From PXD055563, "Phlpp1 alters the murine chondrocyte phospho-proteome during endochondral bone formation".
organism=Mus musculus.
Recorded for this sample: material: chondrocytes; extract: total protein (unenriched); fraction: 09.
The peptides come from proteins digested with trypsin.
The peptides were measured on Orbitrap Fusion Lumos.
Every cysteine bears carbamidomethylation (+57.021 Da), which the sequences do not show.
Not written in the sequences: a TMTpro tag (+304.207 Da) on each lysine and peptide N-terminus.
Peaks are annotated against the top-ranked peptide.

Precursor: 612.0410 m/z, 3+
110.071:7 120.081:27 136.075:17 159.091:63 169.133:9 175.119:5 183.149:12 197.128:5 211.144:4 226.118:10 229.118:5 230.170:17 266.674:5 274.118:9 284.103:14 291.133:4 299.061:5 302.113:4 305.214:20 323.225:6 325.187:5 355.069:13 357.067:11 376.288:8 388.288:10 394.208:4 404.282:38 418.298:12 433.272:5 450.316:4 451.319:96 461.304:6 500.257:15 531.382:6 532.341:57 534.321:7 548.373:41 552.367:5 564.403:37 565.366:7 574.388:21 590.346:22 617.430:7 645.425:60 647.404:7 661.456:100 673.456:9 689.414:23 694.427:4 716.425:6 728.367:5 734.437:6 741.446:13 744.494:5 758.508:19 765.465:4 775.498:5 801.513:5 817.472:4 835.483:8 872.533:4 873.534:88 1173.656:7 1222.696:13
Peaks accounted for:
y1 +K	451.319
y2 +L	564.403
y3 +P	661.456
y4 +N	775.498
b1 +V	404.282
b2 +Q	532.341
b3 +L	645.425
b4 +L	758.508
b5 +D	873.534
b7 +WN	1173.656
a1	376.288
a3	617.430
internal-PL-CO	183.149
internal-PL	211.144
internal-LD	229.118
internal-DW-CO	274.118
internal-DW	302.113
internal-NPL	325.187
immonium W	159.091
whole tag	305.214
Candidates:
  VQLLDWNPLK: confident
Modifications: only the fixed ones; Monoisotopic mass: 1833.1010 Da; Mass error: +0.1 ppm; Explained intensity: 60%; Bonds covered: 9 of 9; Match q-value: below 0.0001; Source protein: Intron Large complex component GCFC2 (Gcfc2, Q8BKT3); Order taken from the database: none